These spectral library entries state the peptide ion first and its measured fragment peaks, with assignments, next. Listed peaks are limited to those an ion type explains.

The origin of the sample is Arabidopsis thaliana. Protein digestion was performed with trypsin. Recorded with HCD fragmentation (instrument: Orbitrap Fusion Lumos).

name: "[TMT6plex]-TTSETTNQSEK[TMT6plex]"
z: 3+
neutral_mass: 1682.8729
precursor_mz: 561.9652
peak_mz: [198.087, 216.098, 230.170, 243.109, 331.219, 351.703, 352.199, 376.277, 432.267, 487.309, 501.289, 505.320, 519.299, 574.342, 592.352, 620.347, 630.331, 648.342, 702.398, 703.385, 720.411, 721.400, 731.379, 749.390, 817.429, 822.443, 832.428, 834.454, 850.437, 964.483]
y: [74, 64, 414, 62, 98, 111, 51, 787, 173, 224, 146, 750, 292, 73, 999, 215, 71, 757, 87, 242, 187, 122, 304, 460, 65, 91, 271, 96, 270, 170]
ann: ["int TN-H2O", "int TN", "intact tag", "int NQ", "b1", "y4-H2O++", "y4-NH3++", "y1", "b2", "y2-H2O", "b3-H2O", "y2", "b3", "y3-H2O", "y3", "a4", "b4-H2O", "b4", "y4-H2O", "y4-NH3", "y4", "a5", "b5-H2O", "b5", "y5-NH3", "a6", "b6-H2O", "y5", "b6", "b7"]
Confidence in the match: almost certain

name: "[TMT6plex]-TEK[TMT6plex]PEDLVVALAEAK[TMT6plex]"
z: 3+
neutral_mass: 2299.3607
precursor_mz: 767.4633
peak_mz: [230.170, 331.218, 376.276, 409.263, 447.314, 460.261, 522.311, 576.356, 579.825, 636.367, 647.394, 676.897, 685.902, 735.436, 760.477, 770.954, 817.522, 827.496, 831.515, 930.584, 1029.649, 1142.737, 1158.642, 1271.724, 1370.802]
y: [237, 48, 194, 61, 233, 46, 62, 268, 999, 512, 385, 37, 710, 494, 206, 466, 38, 79, 290, 195, 43, 60, 64, 47, 48]
ann: ["intact tag", "b1", "y1", "b3++", "y2", "b2", "b5++", "y3", "b6++", "b7++", "y4", "b8-H2O++", "b8++", "b9++", "y5", "b10++", "b3", "b11++", "y6", "y7", "y8", "y9", "b6", "b7", "b8"]
Confidence in the match: almost certain

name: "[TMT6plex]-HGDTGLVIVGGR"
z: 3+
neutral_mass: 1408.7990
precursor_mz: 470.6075
peak_mz: [110.071, 112.087, 158.092, 175.119, 184.118, 185.165, 213.160, 215.114, 230.170, 232.141, 270.143, 272.136, 289.162, 311.661, 320.666, 339.234, 340.172, 349.177, 367.229, 371.204, 388.231, 405.719, 424.252, 484.287, 501.315, 539.278, 600.383, 640.326, 669.353, 679.338, 697.347, 713.467, 770.488, 782.436, 810.431, 881.506, 909.499]
y: [123, 28, 116, 164, 59, 270, 120, 49, 191, 34, 113, 200, 429, 95, 54, 36, 276, 452, 118, 125, 860, 75, 32, 31, 942, 233, 517, 99, 85, 76, 999, 48, 53, 305, 633, 39, 202]
ann: ["immonium H", "immonium R-NH3", "y1-NH3", "y1", "b1++", "int LV-CO", "int LV", "y2-NH3", "intact tag", "y2", "b3++", "y3-NH3", "y3", "b4-H2O++", "b4++", "a1", "b5-H2O++", "b5++", "b1", "y4-NH3", "y4", "b6++", "b2", "y5-NH3", "y5", "b3", "y6", "b4", "a5", "b5-H2O", "b5", "y7", "y8", "a6", "b6", "a7", "b7"]
Confidence in the match: almost certain

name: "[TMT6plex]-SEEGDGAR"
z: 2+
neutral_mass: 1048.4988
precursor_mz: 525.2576
peak_mz: [112.087, 157.108, 158.093, 175.119, 229.130, 230.170, 286.151, 303.178, 317.202, 446.245, 475.226, 516.252, 547.295, 575.288, 604.270, 632.310, 729.326, 733.314, 747.336, 804.357]
y: [53, 32, 199, 541, 73, 227, 61, 999, 72, 144, 122, 62, 34, 133, 90, 73, 42, 54, 651, 273]
ann: ["immonium R-NH3", "y1-H2O", "y1-NH3", "y1", "y2-NH3", "intact tag", "y3-NH3", "y3", "b1", "b2", "y5", "prec-H2O++", "a3", "b3", "y6", "b4", "b5-H2O", "y7", "b5", "b6"]
Confidence in the match: almost certain